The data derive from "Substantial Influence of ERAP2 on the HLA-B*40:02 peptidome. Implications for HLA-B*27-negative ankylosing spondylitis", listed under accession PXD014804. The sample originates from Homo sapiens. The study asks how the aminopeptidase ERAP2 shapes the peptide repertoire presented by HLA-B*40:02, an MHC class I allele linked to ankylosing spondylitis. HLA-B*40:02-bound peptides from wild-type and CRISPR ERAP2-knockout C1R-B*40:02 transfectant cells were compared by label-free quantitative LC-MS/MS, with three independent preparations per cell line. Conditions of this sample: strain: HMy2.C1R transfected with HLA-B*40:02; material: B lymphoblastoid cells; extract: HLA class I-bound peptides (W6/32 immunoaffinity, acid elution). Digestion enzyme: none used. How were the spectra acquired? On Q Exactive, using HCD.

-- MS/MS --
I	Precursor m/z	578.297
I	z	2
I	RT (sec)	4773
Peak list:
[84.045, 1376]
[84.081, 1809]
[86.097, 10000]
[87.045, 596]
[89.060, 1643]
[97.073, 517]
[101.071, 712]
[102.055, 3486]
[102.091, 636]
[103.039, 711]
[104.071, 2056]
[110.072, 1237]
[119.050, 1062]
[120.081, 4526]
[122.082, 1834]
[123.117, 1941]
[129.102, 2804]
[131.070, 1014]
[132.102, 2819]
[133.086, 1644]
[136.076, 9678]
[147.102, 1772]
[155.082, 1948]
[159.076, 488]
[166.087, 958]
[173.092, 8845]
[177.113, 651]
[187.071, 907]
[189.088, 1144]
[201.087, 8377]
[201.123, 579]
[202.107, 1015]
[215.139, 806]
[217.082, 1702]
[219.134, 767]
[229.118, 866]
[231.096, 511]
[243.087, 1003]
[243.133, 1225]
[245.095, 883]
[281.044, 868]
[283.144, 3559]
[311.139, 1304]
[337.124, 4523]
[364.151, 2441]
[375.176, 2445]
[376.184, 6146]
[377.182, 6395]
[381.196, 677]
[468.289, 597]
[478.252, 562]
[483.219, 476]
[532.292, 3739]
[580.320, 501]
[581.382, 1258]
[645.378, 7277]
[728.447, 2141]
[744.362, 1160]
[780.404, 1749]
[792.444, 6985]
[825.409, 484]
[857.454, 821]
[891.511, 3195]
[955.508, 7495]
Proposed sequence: AEYFLRPM(ox)L
Match confidence: confident
Not ruled out: none
Mods: oxidation on M8 | Chemical formula: C54H82N12O14S | Bonds covered: 6 of 8 | Protein match: Importin-5 (IPO5, O00410) | Position in protein: 903-911 | Observed mass: 1154.579 Da
Ions assigned: 86.10 (L/I immonium); 136.08 (Y immonium); 173.09 (a2); 201.09 (b2); 955.51 (y7); 645.38 (y5); 792.44 (y6); 120.08 (F immonium); 532.29 (y4); 283.14 (internal-YF-CO); 102.06 (E immonium); 891.51 (y7-CH4SO); 132.10 (y1); 364.15 (b3); 728.45 (y6-CH4SO); 780.40 (b6); 84.05 (E-H2O immonium); 311.14 (internal-YF); 245.10 (internal-PM(ox)); 215.14 (y2-CH4SO)